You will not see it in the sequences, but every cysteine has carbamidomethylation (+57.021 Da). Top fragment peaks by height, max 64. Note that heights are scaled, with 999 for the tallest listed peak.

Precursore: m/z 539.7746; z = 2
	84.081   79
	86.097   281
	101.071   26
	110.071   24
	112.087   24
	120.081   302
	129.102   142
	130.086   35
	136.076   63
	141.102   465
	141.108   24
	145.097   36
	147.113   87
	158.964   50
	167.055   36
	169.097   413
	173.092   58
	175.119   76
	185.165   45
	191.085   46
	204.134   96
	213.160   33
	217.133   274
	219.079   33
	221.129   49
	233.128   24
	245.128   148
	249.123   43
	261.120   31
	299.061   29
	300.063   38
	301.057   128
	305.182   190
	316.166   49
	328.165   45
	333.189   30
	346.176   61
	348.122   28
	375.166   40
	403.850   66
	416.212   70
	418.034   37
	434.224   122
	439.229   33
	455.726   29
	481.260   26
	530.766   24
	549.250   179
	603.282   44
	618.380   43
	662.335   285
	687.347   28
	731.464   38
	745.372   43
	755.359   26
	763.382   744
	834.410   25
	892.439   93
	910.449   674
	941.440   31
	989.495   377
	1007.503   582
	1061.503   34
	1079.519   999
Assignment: APFTLDETGK, probability 99%
Chemical formula: C48H75N11O17 | Precursor mass error: +0.4 ppm | Bonds covered: 9 of 9 | Source protein: Putative Surface associated S-layer protein (NCAV_0187, A0A2K5AP30) | Precursor neutral mass: 1077.535 Da
Peak assignments: 84.081 = K-NH3 immonium, 86.097 = L/I immonium, 120.081 = F immonium, 129.102 = y1-H2O, 130.086 = y1-NH3, 141.102 = a2, 147.113 = y1, 169.097 = b2, 204.134 = y2, 217.133 = internal PF-CO, 221.129 = internal FT-CO, 245.128 = internal PF, 249.123 = internal FT, 305.182 = y3, 316.166 = b3, 328.165 = internal PFT-H2O, 346.176 = internal PFT, 416.212 = y4-H2O, 434.224 = y4, 455.726 = y8++, 530.766 = precursor-H2O++, 549.250 = y5, 662.335 = y6, 745.372 = y7-H2O, 763.382 = y7, 892.439 = y8-H2O, 910.449 = y8, 989.495 = y9-H2O, 1007.503 = y9

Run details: Source species: Candidatus Nitrosocaldus cavascurensis. The study investigates the subunit composition of the archaeal ammonia monooxygenase (AMO) complex using blue-native PAGE complexome profiling of membrane protein complexes. This dataset covers the thermophilic ammonia-oxidizing archaeon Nitrosocaldus cavascurensis, grown as a bioreactor batch culture; selected gel bands from one membrane preparation were analysed by mass spectrometry. Sample conditions: material: cell membrane fraction; medium: freshwater medium with 1 mM ammonium chloride and 1 mM pyruvate; setting: bioreactor batch culture at 68 °C, pH 7.0; extract: n-dodecyl-beta-D-maltoside solubilized membrane proteins, blue-native PAGE gel bands. The digestion used trypsin. Spectrometer: Q Exactive HF. The peak lists were processed by MaxQuant, which moves fragments of known charge to their 1+ m/z.